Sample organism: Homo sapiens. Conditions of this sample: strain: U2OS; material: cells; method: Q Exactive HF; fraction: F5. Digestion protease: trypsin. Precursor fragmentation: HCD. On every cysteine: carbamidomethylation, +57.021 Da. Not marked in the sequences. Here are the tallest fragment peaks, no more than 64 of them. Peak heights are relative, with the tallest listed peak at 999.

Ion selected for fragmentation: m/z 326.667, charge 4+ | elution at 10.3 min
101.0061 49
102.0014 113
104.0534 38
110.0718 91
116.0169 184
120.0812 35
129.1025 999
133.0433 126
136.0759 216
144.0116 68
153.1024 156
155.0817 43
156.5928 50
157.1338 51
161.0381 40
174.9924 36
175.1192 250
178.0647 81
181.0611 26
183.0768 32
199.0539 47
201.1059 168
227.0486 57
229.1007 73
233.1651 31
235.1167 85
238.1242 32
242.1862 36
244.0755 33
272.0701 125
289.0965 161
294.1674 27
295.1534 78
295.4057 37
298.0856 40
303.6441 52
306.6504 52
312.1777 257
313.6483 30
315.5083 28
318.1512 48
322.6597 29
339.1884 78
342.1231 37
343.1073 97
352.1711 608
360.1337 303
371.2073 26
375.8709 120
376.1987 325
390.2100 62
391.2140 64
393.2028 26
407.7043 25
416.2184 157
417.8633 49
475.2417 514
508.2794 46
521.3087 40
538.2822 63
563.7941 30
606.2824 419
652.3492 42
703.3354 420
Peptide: CQALKPMYHR (secure, 99%)
Molecular formula: C56H90N18O14S2
Explained intensity: 60%
Taxon: Homo sapiens
Observed mass: 1302.639 Da
Order not shown by the fragments: C1-Q2
Annotation:
- y1, 175.1192
- y2, 312.1777
- y2++, 156.5928
- y3, 475.2417
- y3++, 238.1242
- y4, 606.2824
- y4++, 303.6441
- y5, 703.3354
- y5++, 352.1711
- y5+++, 235.1167
- y6++, 416.2184
- y7+++, 315.5083
- y8++, 508.2794
- y8+++, 339.1884
- b2, 289.0965
- b3, 360.1337
- y2-H2O, 294.1674
- y2-NH3, 295.1534
- y6-NH3++, 407.7043
- y9-NH3++, 563.7941
- b2-NH3, 272.0701
- b3-H2O, 342.1231
- b3-NH3, 343.1073
- a1, 133.0433
- internal PM-CO, 201.1059
- internal PM, 229.1007
- internal LK, 242.1862
- immonium M, 104.0534
- immonium H, 110.0718
- immonium Y, 136.0759